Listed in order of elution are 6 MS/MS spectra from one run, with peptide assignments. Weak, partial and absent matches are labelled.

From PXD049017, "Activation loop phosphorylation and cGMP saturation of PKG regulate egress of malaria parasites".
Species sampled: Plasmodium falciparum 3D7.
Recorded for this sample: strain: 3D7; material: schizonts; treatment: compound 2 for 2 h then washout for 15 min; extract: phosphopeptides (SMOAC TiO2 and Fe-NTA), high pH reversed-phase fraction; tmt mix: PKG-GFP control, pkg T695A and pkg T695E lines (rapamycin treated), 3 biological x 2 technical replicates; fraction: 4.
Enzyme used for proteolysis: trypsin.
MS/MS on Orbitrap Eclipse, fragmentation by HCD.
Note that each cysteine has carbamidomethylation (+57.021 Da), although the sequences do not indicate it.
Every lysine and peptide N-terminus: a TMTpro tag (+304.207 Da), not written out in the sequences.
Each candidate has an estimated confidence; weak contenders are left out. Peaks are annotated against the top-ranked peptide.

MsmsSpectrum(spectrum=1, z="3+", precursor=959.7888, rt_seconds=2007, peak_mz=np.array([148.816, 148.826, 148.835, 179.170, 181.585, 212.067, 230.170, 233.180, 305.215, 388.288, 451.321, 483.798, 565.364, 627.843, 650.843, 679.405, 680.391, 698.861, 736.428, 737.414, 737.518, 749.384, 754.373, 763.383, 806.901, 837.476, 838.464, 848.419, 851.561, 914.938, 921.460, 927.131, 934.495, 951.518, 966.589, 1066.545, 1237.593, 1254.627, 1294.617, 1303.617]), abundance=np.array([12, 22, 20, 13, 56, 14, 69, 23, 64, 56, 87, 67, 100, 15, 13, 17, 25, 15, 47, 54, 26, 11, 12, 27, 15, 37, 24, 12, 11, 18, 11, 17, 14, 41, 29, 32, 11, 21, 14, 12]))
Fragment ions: 451.321 y1 +K, 565.364 y2 +N, 679.405 y3 +N, 736.428 y4 +G, 837.476 y5 +T, 951.518 y6 +N, 1066.545 y7 +N(+0.98), 737.518 b1 +K, 851.561 b2 +N, 966.589 b3 +D, 483.798 b3++, 650.843 b6++ +SSC, 934.495 y6-NH3, 698.861 b7-H2O++, 763.383 b8-H2O++, 806.901 b9-H3PO4++, 914.938 b11-H3PO4++, 927.131 parent-H3PO4+++, 305.215 cleaved tag
Hits:
- KNDSSCNES(+79.97)TN(+0.98)NTGNNK, 85%
Organism: Plasmodium falciparum | Order taken from the database: S4-C6, N7-T10

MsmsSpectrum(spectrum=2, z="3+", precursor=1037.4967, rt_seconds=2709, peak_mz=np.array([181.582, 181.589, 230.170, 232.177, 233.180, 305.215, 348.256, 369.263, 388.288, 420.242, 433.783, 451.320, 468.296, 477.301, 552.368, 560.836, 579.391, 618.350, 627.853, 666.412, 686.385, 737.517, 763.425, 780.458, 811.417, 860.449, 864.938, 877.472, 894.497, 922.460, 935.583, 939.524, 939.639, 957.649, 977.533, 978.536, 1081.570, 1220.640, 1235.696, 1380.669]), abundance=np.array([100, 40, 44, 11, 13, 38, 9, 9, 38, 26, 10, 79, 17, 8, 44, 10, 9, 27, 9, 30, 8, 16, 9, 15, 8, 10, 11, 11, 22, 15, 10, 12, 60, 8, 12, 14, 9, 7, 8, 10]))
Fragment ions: 451.320 y1 +K, 552.368 y2 +T, 666.412 y3 +N, 780.458 y4 +N, 894.497 y5 +N, 737.517 b1 +K, 369.263 b1++, 433.783 b2++ +E, 763.425 y4-NH3, 877.472 y5-NH3, 977.533 y6-CH4SO, 935.583 b3-H3PO4, 468.296 b3-H3PO4++, 560.836 b5-H3PO4++, 1235.696 b6-H3PO4, 618.350 b6-H3PO4++, 864.938 b10-H3PO4++, 305.215 cleaved tag, 978.536 y6-CH4SO isotope
Hits:
- KES(+79.97)ANDYTNDNQM(+15.99)NNNTK isolated at M+1, 98%
Organism: Plasmodium falciparum | Order taken from the database: S3-M13

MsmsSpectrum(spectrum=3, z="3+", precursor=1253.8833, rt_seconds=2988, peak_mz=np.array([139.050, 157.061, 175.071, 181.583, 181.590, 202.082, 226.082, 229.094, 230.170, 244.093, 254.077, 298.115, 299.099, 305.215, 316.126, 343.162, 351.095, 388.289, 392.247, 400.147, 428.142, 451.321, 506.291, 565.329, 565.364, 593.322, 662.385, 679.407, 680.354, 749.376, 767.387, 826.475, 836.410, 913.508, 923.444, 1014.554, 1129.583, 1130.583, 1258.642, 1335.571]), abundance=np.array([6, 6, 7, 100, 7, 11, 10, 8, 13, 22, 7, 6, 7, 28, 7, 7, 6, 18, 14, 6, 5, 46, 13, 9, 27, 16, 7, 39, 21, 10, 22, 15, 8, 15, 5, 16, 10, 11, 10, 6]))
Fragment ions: 451.321 y1 +K, 565.364 y2 +N, 679.407 y3 +N, 826.475 y4 +F, 913.508 y5 +S, 1014.554 y6 +T, 1129.583 y7 +D, 392.247 b1 +S, 506.291 b2 +N, 593.322 b3 +S, 680.354 b4 +S, 767.387 b5 +S, 662.385 y3-NH3, 749.376 b5-H2O, 836.410 b6-H2O, 923.444 b7-H3PO4, 565.329 a3, 157.061 int SS-H2O, 175.071 int SS, 202.082 int NS, 229.094 int NN, 244.093 int QD, 298.115 int NNS-H2O, 316.126 int NNS, 343.162 int VQD, 305.215 cleaved tag, 1130.583 y7 isotope
Hits:
- SNSSSSS(+79.97)NNNSNNSNSSSSSSVQDTSFNNK isolated at M+2, 15%
- SNSSSS(+79.97)SNNNSNNSNSSSSSSVQDTSFNNK isolated at M+2, 15%
- SNSSSSSNNNSNNSNSSSSSS(+79.97)VQDTSFNNK isolated at M+2, 5%
- SNSSSSSNNNSNNS(+79.97)NSSSSSSVQDTSFNNK isolated at M+2, 5%
The site of the modification is ambiguous.

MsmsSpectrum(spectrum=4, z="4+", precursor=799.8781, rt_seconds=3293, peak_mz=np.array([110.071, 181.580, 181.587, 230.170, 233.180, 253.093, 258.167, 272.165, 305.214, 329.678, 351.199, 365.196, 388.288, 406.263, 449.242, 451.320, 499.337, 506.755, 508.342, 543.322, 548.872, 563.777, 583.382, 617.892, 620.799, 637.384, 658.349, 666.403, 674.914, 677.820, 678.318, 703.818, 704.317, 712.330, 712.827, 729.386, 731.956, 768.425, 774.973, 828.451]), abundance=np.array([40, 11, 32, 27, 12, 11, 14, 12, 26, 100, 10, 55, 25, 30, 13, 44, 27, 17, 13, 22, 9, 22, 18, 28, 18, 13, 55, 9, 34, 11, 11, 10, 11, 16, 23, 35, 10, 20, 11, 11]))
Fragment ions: 451.320 y1 +K, 499.337 y3++ +NK, 548.872 y4++ +V, 406.263 b1 +T, 543.322 b2 +H, 272.165 b2++, 658.349 b3 +D, 329.678 b3++, 729.386 b4 +A, 365.196 b4++, 828.451 b5 +V, 583.382 y5-H3PO4++, 449.242 b6-H3PO4++, 506.755 b7-H3PO4++, 563.777 b8-H3PO4++, 620.799 b9-H3PO4++, 677.820 b10-H3PO4++, 253.093 int HD, 110.071 imm. H, 305.214 cleaved tag, 678.318 b10-H3PO4++ isotope
Hits:
- THDAVS(+79.97)DNNNSINS(+79.97)S(+79.97)VNKK, 60%
- THDAVS(+79.97)DNNNS(+79.97)INSS(+79.97)VNKK, 30%
- THDAVS(+79.97)DNNNS(+79.97)INS(+79.97)SVNKK, 10%
The site of the modification is ambiguous.
Organism: Plasmodium falciparum

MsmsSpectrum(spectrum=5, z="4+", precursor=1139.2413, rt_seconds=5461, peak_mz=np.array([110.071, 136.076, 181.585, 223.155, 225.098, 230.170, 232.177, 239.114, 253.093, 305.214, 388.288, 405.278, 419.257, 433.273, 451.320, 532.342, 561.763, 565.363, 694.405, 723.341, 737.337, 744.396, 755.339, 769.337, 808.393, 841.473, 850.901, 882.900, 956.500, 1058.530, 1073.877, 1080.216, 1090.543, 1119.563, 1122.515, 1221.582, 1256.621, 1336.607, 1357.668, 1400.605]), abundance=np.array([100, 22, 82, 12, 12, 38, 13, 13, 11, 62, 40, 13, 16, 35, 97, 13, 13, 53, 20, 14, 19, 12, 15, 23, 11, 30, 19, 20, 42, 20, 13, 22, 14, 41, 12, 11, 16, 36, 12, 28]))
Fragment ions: 451.320 y1 +K, 565.363 y2 +N, 694.405 y3 +E, 841.473 y4 +F, 956.500 y5 +D, 1119.563 y6 +Y, 1256.621 y7 +H, 1357.668 y8 +T, 433.273 b1 +Q, 808.393 b4 +M(+15.99)NN, 1122.515 b7 +ANE, 1400.605 b9 +YD, 769.337 b10++ +H, 882.900 b12++ +IN, 744.396 b4-CH4SO, 1221.582 b8-CH4SO, 1336.607 b9-CH4SO, 405.278 a1, 225.098 int DH-CO, 239.114 int TH, 253.093 int DH, 110.071 imm. H, 136.076 imm. Y, 305.214 cleaved tag
Hits:
- QM(+15.99)NNANEYDHININYDS(+79.97)NDECLETHYDFENK, 65%
- QM(+15.99)NNANEYDHININY(+79.97)DSNDECLETHYDFENK, 20%
The site of the modification is ambiguous.
Organism: Plasmodium falciparum

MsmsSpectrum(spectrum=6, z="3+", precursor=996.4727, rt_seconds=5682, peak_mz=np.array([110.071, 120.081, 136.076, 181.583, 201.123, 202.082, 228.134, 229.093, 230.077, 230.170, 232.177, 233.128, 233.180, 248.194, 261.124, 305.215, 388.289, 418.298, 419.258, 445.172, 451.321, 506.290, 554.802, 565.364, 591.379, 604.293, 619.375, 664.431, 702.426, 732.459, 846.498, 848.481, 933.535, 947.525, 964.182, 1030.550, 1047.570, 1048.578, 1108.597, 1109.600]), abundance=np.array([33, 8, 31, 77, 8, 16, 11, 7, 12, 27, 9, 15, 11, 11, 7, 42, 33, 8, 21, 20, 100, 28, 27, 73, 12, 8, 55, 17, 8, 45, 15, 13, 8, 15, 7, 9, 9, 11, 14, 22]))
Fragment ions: 451.321 y1 +K, 565.364 y2 +N, 664.431 y3 +V, 419.258 b1 +N, 506.290 b2 +S, 619.375 b3 +L, 732.459 b4 +I, 846.498 b5 +N, 933.535 b6 +S, 1047.570 b7 +N, 848.481 y5-H3PO4, 1108.597 y7-H3PO4, 554.802 y7-H3PO4++, 1030.550 b7-NH3, 591.379 a3, 201.123 int SL, 202.082 int NS, 228.134 int IN, 233.128 int PY-CO, 261.124 int PY, 136.076 imm. Y, 305.215 cleaved tag, 1048.578 b7 isotope, 1109.600 y7-H3PO4 isotope
Hits:
- NSLINSNIDDCTEPYS(+79.97)DVNK isolated at M+1, 98%
Organism: Plasmodium falciparum | Order taken from the database: I8-D17